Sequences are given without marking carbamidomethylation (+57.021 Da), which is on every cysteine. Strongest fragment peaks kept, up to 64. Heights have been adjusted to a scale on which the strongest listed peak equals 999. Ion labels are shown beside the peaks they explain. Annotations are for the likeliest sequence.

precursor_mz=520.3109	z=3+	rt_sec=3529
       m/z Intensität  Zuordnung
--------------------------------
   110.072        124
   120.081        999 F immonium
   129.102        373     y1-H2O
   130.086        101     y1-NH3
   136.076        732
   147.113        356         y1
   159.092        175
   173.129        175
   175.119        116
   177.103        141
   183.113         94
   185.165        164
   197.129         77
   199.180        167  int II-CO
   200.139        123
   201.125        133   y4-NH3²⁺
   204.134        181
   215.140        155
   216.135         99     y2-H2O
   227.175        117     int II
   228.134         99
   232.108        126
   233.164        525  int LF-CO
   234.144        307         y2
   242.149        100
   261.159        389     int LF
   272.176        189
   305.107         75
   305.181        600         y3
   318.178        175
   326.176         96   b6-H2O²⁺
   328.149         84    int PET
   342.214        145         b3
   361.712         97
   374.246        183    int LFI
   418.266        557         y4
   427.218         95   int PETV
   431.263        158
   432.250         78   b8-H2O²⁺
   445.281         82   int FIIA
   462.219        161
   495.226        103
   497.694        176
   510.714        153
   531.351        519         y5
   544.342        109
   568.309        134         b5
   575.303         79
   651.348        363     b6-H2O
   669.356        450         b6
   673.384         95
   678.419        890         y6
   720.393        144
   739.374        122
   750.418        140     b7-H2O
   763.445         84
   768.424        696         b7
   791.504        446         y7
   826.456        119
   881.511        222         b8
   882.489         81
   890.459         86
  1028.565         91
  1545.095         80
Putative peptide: KVNPETVLFIIASK, probability 99%
PTMs: none; Taxon: Psylliodes chrysocephalus

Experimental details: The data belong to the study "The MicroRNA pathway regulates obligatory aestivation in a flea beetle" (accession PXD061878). The analysed material came from Psylliodes chrysocephalus. Recorded for this sample: material: whole body, adult females (pool of 4). The peptides come from proteins digested with trypsin. Acquisition details: instrument Q Exactive, fragmentation HCD.